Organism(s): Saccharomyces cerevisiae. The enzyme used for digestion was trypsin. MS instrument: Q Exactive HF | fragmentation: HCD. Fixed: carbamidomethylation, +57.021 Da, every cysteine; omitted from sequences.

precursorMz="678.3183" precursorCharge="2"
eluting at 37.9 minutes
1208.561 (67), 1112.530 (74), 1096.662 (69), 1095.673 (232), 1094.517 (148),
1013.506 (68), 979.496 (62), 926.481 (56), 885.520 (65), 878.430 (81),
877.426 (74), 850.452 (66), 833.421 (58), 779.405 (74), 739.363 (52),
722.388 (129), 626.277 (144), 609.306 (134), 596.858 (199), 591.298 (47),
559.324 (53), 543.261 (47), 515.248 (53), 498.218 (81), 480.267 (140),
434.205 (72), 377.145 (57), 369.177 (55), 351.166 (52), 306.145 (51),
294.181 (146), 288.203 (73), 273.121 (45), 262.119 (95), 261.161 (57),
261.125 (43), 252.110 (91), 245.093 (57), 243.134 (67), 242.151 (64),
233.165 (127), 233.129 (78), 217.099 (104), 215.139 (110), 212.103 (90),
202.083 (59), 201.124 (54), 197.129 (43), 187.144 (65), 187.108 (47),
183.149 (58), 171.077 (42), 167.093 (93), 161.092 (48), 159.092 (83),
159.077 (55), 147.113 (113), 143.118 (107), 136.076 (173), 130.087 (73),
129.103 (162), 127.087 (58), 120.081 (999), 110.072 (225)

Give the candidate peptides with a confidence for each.
FNDEQIEWFK (prob. 99%)

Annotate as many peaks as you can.
  120.08 F immonium
  129.10 y1-H2O
  1094.52 y8
  294.18 y2
  480.27 y3
  609.31 y4
  722.39 y5
  147.11 y1
  262.12 b2
  159.09 W immonium
  130.09 y1-NH3
  1208.56 y9
  850.45 y6
  979.50 y7
  833.42 y6-NH3
  245.09 b2-NH3
  377.15 b3
  591.30 y4-H2O

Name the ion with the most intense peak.
m/z: 120.081 | Ion: F immonium | Description: the immonium ion of phenylalanine

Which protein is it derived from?
Aconitate hydratase, mitochondrial (ACO1, P19414), residues 755 to 764.

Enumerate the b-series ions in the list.
b2 and b3.

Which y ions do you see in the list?
y1, y2, y3, y4, y5, y6, y7, y8 and y9.